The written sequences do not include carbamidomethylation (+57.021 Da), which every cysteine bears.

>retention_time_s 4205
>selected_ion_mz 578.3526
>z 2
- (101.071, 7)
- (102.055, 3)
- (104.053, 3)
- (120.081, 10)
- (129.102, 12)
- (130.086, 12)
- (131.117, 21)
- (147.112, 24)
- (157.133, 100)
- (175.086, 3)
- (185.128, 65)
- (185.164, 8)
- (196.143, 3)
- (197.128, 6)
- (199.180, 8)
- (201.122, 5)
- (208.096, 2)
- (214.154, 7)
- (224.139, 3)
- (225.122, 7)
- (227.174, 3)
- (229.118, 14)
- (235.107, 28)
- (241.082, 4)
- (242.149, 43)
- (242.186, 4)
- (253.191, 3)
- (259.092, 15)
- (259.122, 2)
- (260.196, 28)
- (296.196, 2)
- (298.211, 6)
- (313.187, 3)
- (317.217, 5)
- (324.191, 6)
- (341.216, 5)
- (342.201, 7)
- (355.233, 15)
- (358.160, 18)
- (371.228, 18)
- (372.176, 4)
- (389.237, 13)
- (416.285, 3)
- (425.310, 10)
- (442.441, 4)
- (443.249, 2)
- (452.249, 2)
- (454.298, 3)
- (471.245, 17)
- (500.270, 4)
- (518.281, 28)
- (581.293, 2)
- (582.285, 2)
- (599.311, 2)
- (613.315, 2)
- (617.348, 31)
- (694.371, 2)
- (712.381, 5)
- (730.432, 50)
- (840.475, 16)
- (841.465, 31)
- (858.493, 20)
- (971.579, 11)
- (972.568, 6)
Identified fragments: y1 at 147.112, y2 at 260.196, y3 at 389.237, y4 at 518.281, y5 at 617.348, y6 at 730.432, y7 at 858.493, y8 at 971.579, b2 at 185.128, b3 at 298.211, y1-H2O at 129.102, y1-NH3 at 130.086, y2-H2O at 242.186, y3-H2O at 371.228, y4-H2O at 500.270, y7-H2O at 840.475, y7-NH3 at 841.465, a2 at 157.133, int(LL-CO) at 199.180, int(VE-CO) at 201.122, int(LQ-CO) at 214.154, int(LL) at 227.174, int(VE) at 229.118, int(EE-H2O) at 241.082, int(LQ) at 242.149, int(EE) at 259.092, int(LVE-H2O) at 324.191, int(QLV) at 341.216, int(LVE) at 342.201, int(LLQ) at 355.233, int(VEE) at 358.160, int(EEL) at 372.176, int(LQLV) at 454.298, int(LVEE) at 471.245, Imm-Q at 101.071, Imm-E at 102.055
Shortlist:
1. ALLQLVEELK: 99%
Precursor mass error: -0.4 ppm
Explained intensity: 81%
Cleavages seen: 8 of 9
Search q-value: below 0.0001
From protein: Lipoprotein (HMPREF9195_01508, A0AA87NQS1)
Location: 198-207
Neutral mass: 1154.691 Da
Order taken from the database: A1-L2

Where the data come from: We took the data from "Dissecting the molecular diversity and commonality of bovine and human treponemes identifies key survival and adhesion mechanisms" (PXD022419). For digestion, trypsin was used. The data come from Q Exactive.